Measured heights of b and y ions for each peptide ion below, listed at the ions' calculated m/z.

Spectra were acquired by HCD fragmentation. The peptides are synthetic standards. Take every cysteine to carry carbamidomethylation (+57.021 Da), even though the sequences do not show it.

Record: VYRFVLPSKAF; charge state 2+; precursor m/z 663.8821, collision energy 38
(166.086,1700) (y(1))
(237.123,1100) (y(2))
(365.218,700) (y(3))
(419.240,1300) (b(3))
(566.309,1300) (b(4))
(581.343,2700) (b(10)^2+)
(665.377,3201) (b(5))
(778.461,10000) (b(6))
(962.546,3501) (b(8))
(1090.641,1000) (b(9))

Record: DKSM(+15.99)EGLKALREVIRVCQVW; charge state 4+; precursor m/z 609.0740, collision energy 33
(205.097,10000) (y(1))
(244.129,1875) (b(2))
(304.166,1042) (y(2))
(331.161,417) (b(3))
(510.285,625) (y(12)^3+)
(607.239,208) (b(5))
(652.700,208) (y(16)^3+)
(668.024,833) (b(17)^3+)
(701.712,2917) (y(17)^3+)
(710.710,7710) (b(18)^3+)
(729.406,1042) (y(11)^2+)
(730.722,2500) (y(18)^3+)
(743.733,5625) (b(19)^3+)
(764.924,833) (y(12)^2+)
(828.972,625) (y(13)^2+)
(914.025,417) (y(15)^2+)
(978.546,625) (y(16)^2+)
(1065.562,625) (b(18)^2+)

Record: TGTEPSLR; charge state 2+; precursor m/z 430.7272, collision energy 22
(159.076,1600) (b(2))
(175.119,200) (y(1))
(236.648,800) (y(4)^2+)
(260.124,1200) (b(3))
(351.693,800) (y(6)^2+)
(375.235,300) (y(3))
(389.167,1000) (b(4))
(472.288,10000) (y(4))
(601.330,2200) (y(5))
(702.378,1899) (y(6))
(759.400,1100) (y(7))

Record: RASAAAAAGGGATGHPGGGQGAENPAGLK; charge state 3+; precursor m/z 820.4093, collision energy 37
(147.113,4062) (y(1))
(260.197,1250) (y(2))
(300.167,625) (b(7)^2+)
(317.218,3750) (y(3))
(335.685,1250) (b(8)^2+)
(364.196,938) (b(9)^2+)
(364.701,625) (y(7)^2+)
(388.255,938) (y(4))
(392.707,1250) (b(10)^2+)
(421.217,2188) (b(11)^2+)
(456.736,625) (b(12)^2+)
(485.308,6250) (y(5))
(528.289,1875) (b(6))
(599.326,4062) (b(7))
(604.300,2500) (b(15)^2+)
(626.818,2188) (y(14)^2+)
(670.363,2188) (b(8))
(681.337,1562) (b(17)^2+)
(709.848,938) (b(18)^2+)
(727.385,1562) (b(9))
(728.394,938) (y(7))
(738.359,1250) (b(19)^2+)
(784.406,1250) (b(10))
(799.431,938) (y(8))
(802.388,2812) (b(20)^2+)
(830.899,2188) (b(21)^2+)
(841.427,2500) (b(11))
(856.452,1875) (y(9))
(866.417,2188) (b(22)^2+)
(866.922,2188) (y(20)^2+)
(912.465,2500) (b(12))
(930.938,3438) (b(23)^2+)
(987.960,4375) (b(24)^2+)
(1013.512,2500) (b(13))
(1036.486,625) (b(25)^2+)
(1070.534,10000) (b(14))
(1072.005,625) (b(26)^2+)
(1098.554,1250) (y(12))
(1155.575,1562) (y(13))
(1207.593,8750) (b(15))
(1252.628,6875) (y(14))

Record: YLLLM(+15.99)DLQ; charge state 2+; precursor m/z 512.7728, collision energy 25
(147.076,10000) (y(1))
(260.160,1200) (y(2))
(277.155,2400) (b(2))
(375.187,800) (y(3))
(390.239,1600) (b(3))
(503.323,800) (b(4))
(650.358,800) (b(5))
(748.391,800) (y(6))
(765.385,5498) (b(6))
(878.469,2000) (b(7))

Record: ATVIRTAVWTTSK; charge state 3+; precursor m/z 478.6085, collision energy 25
(147.113,200) (y(1))
(173.092,1400) (b(2))
(234.145,300) (y(2))
(311.663,200) (y(5)^2+)
(335.193,200) (y(3))
(436.240,700) (y(4))
(525.291,500) (y(9)^2+)
(541.346,200) (b(5))
(581.833,3701) (y(10)^2+)
(622.320,1400) (y(5))
(631.367,10000) (y(11)^2+)
(681.891,2500) (y(12)^2+)
(713.430,600) (b(7))
(721.388,500) (y(6))
(812.499,500) (b(8))

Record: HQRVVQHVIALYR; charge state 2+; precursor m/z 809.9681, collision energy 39
(175.119,5298) (y(1))
(266.125,2900) (b(2))
(338.182,1200) (y(2))
(374.714,1500) (b(6)^2+)
(422.226,1400) (b(3))
(443.244,10000) (b(7)^2+)
(451.266,600) (y(3))
(492.778,6001) (b(8)^2+)
(521.294,400) (b(4))
(522.303,1400) (y(4))
(549.320,3201) (b(9)^2+)
(549.825,800) (y(9)^2+)
(584.839,3101) (b(10)^2+)
(620.363,1000) (b(5))
(635.388,1200) (y(5))
(641.381,700) (b(11)^2+)
(677.409,1500) (y(11)^2+)
(734.456,1400) (y(6))
(741.439,1000) (y(12)^2+)
(748.421,3501) (b(6))
(871.515,2500) (y(7))
(885.480,1300) (b(7))
(984.549,800) (b(8))
(999.573,2500) (y(8))
(1097.633,500) (b(9))
(1098.642,2900) (y(9))
(1168.670,500) (b(10))
(1197.710,2700) (y(10))
(1281.754,300) (b(11))
(1444.817,400) (b(12))

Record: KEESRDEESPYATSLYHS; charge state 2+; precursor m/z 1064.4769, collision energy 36
(243.109,10000) (y(2))
(387.187,200) (b(3))
(406.172,2900) (y(3))
(519.256,800) (y(4))
(545.736,200) (b(9)^2+)
(594.262,500) (b(10)^2+)
(606.288,1000) (y(5))
(630.321,500) (b(5))
(675.794,800) (b(11)^2+)
(707.336,700) (y(6))
(711.313,1801) (b(12)^2+)
(745.348,1000) (b(6))
(761.836,800) (b(13)^2+)
(778.373,600) (y(7))
(805.352,1300) (b(14)^2+)
(861.894,900) (b(15)^2+)
(871.387,200) (y(15)^2+)
(874.390,400) (b(7))
(943.426,600) (b(16)^2+)
(1003.433,1500) (b(8))
(1011.956,1200) (b(17)^2+)
(1038.489,500) (y(9))
(1090.465,800) (b(9))
(1350.581,400) (b(11))
(1421.618,300) (b(12))

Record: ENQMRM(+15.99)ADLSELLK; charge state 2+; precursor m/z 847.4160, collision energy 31
(147.113,10000) (y(1))
(260.197,9165) (y(2))
(373.281,4167) (y(3))
(502.324,1666) (y(4))
(553.242,3333) (b(9)^2+)
(589.356,1666) (y(5))
(596.758,2500) (b(10)^2+)
(661.279,5835) (b(11)^2+)
(702.440,5835) (y(6))
(717.821,1666) (b(12)^2+)
(782.895,1666) (y(13)^2+)
(992.392,6665) (b(8))
(1105.476,2500) (b(9))
(1321.551,8335) (b(11))
(1434.635,5000) (b(12))
(1547.719,4167) (b(13))

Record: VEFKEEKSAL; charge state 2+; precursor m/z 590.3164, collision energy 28
(132.102,1000) (y(1))
(203.139,1300) (y(2))
(229.118,7002) (b(2))
(290.171,600) (y(3))
(376.187,800) (b(3))
(402.727,800) (y(7)^2+)
(418.266,1000) (y(4))
(445.735,300) (b(7)^2+)
(476.261,10000) (y(8)^2+)
(489.251,1100) (b(8)^2+)
(504.282,300) (b(4))
(524.769,3501) (b(9)^2+)
(540.782,2800) (y(9)^2+)
(547.309,1100) (y(5))
(633.324,1000) (b(5))
(676.351,3301) (y(6))
(762.367,1200) (b(6))
(804.446,3101) (y(7))
(890.462,1500) (b(7))
(951.515,5698) (y(8))
(977.494,800) (b(8))
(1048.531,500) (b(9))
(1080.557,900) (y(9))

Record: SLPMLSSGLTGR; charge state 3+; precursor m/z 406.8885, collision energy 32
(175.119,10000) (y(1))
(201.123,5601) (b(2))
(232.140,3999) (y(2))
(333.188,7202) (y(3))
(429.217,2200) (b(4))
(446.272,1200) (y(4))
(503.294,3799) (y(5))
(590.326,2600) (y(6))
(677.358,7598) (y(7))
(790.442,8398) (y(8))
(921.482,3201) (y(9))